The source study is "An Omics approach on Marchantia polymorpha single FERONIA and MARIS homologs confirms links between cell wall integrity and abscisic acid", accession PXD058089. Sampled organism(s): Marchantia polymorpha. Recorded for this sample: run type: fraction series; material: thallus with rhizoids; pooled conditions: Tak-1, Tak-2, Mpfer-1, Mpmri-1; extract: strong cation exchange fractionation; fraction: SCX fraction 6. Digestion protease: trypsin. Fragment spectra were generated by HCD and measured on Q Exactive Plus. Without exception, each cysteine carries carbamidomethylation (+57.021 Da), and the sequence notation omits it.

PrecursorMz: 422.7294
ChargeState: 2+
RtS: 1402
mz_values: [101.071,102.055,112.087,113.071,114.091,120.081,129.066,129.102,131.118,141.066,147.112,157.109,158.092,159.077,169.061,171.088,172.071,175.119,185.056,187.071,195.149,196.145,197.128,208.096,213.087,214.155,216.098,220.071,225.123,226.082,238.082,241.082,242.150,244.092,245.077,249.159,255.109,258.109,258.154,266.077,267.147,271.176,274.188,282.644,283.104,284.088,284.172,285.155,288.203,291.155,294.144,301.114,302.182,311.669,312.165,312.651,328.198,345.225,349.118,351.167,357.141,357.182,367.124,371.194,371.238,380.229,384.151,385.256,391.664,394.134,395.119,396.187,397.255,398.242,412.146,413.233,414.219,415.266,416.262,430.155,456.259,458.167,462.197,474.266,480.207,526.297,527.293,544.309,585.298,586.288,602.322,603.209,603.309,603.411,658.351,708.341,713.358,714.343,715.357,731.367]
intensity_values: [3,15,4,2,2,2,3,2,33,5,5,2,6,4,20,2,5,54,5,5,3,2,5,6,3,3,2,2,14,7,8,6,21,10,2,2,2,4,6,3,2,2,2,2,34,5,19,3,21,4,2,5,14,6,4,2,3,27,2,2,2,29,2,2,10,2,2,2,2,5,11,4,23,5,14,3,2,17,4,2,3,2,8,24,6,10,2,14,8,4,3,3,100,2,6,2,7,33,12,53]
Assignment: IQEEGLR [likely, 65%]; or LQEEGLR [long shot, 35%]
These differ only by I and L, which have the same mass.
Assignments for the leading candidate: 101.071 (immonium Q), 102.055 (immonium E), 112.087 (immonium R-NH3), 157.109 (y1-H2O), 158.092 (y1-NH3), 159.077 (int EG-CO), 169.061 (int EG-H2O), 175.119 (y1), 187.071 (int EG), 214.155 (a2), 225.123 (b2-NH3), 242.150 (b2), 258.109 (int QE), 271.176 (y2-NH3), 288.203 (y2), 328.198 (y3-NH3), 345.225 (y3), 357.182 (y6-H2O++), 371.194 (b3), 414.219 (precursor-NH3++), 456.259 (y4-H2O), 474.266 (y4), 585.298 (y5-H2O), 586.288 (y5-NH3), 603.309 (y5), 713.358 (y6-H2O), 714.343 (y6-NH3), 731.367 (y6)